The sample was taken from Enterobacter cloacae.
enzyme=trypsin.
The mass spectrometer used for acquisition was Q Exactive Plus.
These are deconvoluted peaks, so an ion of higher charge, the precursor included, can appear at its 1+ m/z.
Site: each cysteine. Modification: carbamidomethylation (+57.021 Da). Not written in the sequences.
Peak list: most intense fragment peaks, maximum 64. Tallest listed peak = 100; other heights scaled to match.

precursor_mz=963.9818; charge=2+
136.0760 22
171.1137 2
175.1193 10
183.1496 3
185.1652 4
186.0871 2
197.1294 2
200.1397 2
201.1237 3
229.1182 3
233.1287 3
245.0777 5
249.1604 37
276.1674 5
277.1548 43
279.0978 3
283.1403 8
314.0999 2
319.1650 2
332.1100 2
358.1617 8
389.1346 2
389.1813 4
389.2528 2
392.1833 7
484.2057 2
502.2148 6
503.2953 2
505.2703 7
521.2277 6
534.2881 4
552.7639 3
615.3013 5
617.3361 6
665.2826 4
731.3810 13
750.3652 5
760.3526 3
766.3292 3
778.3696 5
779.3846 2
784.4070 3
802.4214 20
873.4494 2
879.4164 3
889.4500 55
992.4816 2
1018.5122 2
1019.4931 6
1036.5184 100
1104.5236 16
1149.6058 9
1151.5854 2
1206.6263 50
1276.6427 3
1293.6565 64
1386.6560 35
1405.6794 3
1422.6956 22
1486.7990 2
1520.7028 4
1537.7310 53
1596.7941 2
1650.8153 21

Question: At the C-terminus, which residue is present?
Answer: The residue is arginine (R).

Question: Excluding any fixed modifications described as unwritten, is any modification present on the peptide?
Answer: No modification to report.

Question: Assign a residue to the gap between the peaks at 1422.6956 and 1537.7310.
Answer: The gap amounts to 115.0354; the matching residue is aspartate (D) at residue mass 115.0269.

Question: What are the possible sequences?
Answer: {"IYIDESGIFSANNNLTR": "99%"}

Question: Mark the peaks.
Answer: 175.1193 y1; 276.1674 y2; 389.2528 y3; 503.2953 y4; 617.3361 y5; 731.3810 y6; 802.4214 y7; 889.4500 y8; 1036.5184 y9; 1149.6058 y10; 1206.6263 y11; 1293.6565 y12; 1422.6956 y13; 1537.7310 y14; 1650.8153 y15; 277.1548 b2; 505.2703 b4; 778.3696 b7; 784.4070 y7-H2O; 1018.5122 y9-H2O; 1019.4931 y9-NH3; 1276.6427 y12-NH3; 1405.6794 y13-NH3; 760.3526 b7-H2O; 1520.7028 b14-H2O; 249.1604 a2; 750.3652 a7; 171.1137 int(GI); 186.0871 int(AN); 201.1237 int(ID-CO); 229.1182 int(ID); 245.0777 int(DE); 314.0999 int(DES-H2O); 332.1100 int(DES); 358.1617 int(IDE); 389.1346 int(DESG); 392.1833 int(YID); 521.2277 int(YIDE); 136.0760 imm(Y); 779.3846 b7 isotope

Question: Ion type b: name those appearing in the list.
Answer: b2, b4 and b7.

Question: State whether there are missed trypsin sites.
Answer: Missed sites: 0.